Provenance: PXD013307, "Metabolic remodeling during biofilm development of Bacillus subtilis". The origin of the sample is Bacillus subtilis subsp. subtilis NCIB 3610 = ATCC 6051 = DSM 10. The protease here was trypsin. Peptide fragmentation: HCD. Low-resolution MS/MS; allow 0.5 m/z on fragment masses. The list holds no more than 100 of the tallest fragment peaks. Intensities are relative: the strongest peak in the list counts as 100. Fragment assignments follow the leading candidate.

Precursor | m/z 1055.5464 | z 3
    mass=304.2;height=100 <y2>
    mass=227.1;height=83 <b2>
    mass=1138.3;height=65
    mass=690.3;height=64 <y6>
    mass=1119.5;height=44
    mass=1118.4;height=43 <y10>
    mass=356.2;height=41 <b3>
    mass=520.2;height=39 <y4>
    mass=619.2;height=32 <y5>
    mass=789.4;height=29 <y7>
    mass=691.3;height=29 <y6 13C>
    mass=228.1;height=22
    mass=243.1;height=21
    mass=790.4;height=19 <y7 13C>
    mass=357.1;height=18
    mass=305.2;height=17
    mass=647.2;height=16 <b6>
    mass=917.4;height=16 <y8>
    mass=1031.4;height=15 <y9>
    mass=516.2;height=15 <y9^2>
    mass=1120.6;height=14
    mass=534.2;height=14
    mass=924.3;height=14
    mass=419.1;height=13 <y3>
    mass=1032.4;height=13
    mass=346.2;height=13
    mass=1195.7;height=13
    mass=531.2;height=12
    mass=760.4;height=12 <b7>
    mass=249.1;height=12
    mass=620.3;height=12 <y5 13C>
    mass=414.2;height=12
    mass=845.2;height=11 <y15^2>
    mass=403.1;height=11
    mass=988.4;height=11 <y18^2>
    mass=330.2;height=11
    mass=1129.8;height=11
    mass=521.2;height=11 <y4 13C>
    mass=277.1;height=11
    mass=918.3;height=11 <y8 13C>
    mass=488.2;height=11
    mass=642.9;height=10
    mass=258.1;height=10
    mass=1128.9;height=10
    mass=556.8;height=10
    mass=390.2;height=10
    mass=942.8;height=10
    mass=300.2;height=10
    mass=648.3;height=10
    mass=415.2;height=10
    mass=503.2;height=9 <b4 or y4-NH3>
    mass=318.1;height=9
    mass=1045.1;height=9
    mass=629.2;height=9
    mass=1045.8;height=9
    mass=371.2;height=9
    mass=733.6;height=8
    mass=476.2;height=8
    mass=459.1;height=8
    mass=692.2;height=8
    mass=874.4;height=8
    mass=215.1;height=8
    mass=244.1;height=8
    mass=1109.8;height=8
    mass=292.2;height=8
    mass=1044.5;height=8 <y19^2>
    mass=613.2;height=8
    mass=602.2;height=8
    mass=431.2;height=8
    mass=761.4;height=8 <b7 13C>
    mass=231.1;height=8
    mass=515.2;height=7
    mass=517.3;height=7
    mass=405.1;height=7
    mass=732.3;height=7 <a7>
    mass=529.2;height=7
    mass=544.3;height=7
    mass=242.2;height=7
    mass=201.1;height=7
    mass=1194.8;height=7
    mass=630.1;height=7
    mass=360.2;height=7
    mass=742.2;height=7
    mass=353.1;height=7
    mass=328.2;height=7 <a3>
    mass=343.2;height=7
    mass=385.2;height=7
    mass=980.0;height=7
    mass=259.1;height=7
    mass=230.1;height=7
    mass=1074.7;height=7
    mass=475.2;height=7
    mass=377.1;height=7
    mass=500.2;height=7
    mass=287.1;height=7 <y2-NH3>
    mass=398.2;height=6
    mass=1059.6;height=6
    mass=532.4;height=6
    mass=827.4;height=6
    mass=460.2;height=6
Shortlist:
- LLEFSGLMGELQTGKLDTISNQVAVTDER | near certain, 99%
Modifications: none | Elemental formula: C136H226N36O48S | Calculated monoisotopic mass: 3163.6071 Da | Error: +3.2 ppm | Share of listed intensity explained: 46% | Backbone bonds with an ion: 16 of 28 | From protein: Probable amino-acid-binding protein YxeM (yxeM, P54952) | Taxon: Bacillus subtilis | Measured neutral mass: 3163.617 Da